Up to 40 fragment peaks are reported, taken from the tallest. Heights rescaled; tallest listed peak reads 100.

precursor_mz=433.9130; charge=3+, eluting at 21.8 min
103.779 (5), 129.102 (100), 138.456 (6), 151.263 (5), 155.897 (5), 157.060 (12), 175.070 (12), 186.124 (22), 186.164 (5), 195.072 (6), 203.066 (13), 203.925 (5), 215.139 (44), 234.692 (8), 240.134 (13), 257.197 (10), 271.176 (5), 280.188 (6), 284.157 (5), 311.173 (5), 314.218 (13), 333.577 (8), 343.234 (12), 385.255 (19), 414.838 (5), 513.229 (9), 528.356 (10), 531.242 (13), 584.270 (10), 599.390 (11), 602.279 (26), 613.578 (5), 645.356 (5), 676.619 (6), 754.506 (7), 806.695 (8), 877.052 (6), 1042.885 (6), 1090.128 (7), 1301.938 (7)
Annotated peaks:
m/z 215.139: y2
m/z 602.279: b6
m/z 385.255: y8(2+)
m/z 531.242: b5
m/z 314.218: internal-GKK
m/z 203.066: b2
m/z 175.070: a2
m/z 343.234: y3
m/z 599.390: y6
m/z 584.270: b6-H2O
m/z 528.356: y5
m/z 513.229: b5-H2O
m/z 271.176: internal-KAA
Best hit: SDEKAAVAGKKPV (confidence 99%)
PTMs: none; Precursor mass error: -1.7 ppm; Share of listed intensity explained: 41%; Cleavages seen: 7 of 12; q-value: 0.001; Organism: Homo sapiens; Residues the ladder does not order: S1-D2, E3-A5, G9-K10, P12-V13

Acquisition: Sample from Homo sapiens. Sample details: material: peripheral blood mononuclear cells; clinical group: acute myeloid leukemia; extract: HLA-bound peptides (immunoprecipitation). Measurement was carried out with no protease digestion. The method of fragmentation was HCD.